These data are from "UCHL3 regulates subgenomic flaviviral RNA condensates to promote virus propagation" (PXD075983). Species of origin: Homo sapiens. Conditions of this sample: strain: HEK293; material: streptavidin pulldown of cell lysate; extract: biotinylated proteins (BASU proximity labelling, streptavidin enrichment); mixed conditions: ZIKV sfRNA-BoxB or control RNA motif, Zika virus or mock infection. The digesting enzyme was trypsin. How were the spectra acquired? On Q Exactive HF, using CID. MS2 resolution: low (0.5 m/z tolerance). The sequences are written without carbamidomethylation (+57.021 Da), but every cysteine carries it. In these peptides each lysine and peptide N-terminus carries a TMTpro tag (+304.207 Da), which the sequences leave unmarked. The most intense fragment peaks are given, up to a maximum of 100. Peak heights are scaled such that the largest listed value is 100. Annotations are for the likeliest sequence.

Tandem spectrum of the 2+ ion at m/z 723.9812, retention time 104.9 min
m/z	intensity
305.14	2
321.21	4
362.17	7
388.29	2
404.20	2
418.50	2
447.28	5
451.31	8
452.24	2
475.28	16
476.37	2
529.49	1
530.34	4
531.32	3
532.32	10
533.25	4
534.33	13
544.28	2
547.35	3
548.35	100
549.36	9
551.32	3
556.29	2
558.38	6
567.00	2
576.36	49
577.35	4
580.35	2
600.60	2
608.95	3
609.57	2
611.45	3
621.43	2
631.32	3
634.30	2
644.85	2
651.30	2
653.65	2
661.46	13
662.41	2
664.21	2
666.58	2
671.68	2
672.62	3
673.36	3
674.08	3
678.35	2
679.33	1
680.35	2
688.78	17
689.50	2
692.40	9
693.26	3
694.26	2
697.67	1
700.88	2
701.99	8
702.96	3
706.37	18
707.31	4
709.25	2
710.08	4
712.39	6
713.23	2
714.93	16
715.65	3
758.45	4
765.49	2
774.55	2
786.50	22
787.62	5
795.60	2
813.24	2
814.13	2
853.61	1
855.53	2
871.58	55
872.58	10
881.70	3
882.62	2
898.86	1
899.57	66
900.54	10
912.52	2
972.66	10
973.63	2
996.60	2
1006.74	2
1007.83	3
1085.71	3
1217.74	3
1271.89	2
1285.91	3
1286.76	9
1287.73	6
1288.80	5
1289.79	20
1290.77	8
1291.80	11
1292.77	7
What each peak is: 362.17 = b1; 447.28 = a2; 451.31 = y1; 452.24 = y1 isotope; 475.28 = b2; 476.37 = b2 isotope; 530.34 = y2-H2O; 534.33 = y7-H2O^2+; 548.35 = y2 or a3; 558.38 = b3-H2O; 576.36 = b3; 577.35 = b3 isotope; 661.46 = y3; 662.41 = y3 isotope; 673.36 = b4; 714.93 = parent-H2O^2+; 758.45 = a5; 774.55 = y4; 786.50 = b5; 787.62 = b5 isotope; 871.58 = y5; 872.58 = y5 isotope; 899.57 = b6; 900.54 = b6 isotope; 972.66 = y6; 973.63 = y6 isotope; 1085.71 = y7
Proposed peptide: GLTPLLPK
Match probability: 99%
Also possible: none close
PTMs: only the fixed ones
Precursor error: +0.8 ppm
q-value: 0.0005
Measured neutral mass: 1445.948 Da